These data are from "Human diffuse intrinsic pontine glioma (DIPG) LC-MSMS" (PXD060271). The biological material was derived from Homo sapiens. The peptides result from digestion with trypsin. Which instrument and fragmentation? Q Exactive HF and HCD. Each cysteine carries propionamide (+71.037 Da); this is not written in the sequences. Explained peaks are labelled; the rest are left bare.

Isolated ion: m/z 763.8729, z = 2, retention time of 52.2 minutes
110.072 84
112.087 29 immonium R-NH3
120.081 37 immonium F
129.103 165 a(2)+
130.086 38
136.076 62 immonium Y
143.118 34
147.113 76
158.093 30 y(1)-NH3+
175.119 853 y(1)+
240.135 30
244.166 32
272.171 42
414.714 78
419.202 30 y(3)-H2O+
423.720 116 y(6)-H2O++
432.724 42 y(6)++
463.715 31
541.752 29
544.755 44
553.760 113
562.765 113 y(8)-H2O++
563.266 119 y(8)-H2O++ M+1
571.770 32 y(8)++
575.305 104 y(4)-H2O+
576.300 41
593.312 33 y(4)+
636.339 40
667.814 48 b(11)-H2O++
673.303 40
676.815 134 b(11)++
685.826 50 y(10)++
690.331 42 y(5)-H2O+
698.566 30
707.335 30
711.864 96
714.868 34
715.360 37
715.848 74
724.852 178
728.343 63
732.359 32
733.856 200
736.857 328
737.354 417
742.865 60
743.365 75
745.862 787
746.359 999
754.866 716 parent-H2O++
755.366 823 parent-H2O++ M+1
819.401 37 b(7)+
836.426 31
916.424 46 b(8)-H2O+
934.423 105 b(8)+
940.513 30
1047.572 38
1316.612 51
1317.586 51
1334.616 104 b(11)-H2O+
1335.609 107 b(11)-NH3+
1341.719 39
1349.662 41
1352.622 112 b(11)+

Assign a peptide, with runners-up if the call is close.
GVIDYDRDRFDR
Chance of being right: 98%
Other candidates: none close

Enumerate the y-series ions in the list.
y1, y4, y6, y8 and y10.

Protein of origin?
YLP motif-containing protein 1 (YLPM1, P49750), residues 1724 to 1735.